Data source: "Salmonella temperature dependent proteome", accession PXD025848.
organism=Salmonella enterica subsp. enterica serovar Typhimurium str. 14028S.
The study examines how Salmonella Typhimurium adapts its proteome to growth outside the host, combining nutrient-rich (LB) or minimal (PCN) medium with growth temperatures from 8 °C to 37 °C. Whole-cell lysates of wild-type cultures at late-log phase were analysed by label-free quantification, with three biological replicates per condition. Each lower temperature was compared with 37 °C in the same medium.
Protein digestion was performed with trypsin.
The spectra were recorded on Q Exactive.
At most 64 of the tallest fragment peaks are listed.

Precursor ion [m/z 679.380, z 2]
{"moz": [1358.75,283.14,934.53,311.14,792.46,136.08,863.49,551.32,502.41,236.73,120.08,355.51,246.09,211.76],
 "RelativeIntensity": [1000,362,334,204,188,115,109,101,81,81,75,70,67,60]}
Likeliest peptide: YFLAAGAIGALYK (confidence 0.90)
Molecular formula: C67H100N14O16 | Monoisotopic mass: 1356.7442 Da | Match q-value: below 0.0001 | Measured neutral mass: 1356.745 Da | Stretches of unproven order: Y1-F2, G6-I8, G9-K13
What each peak is:
m/z 120.08: immonium F
m/z 136.08: immonium Y
m/z 283.14: a2+
m/z 311.14: b2+
m/z 551.32: y5+
m/z 792.46: y8+
m/z 863.49: y9+
m/z 934.53: y10+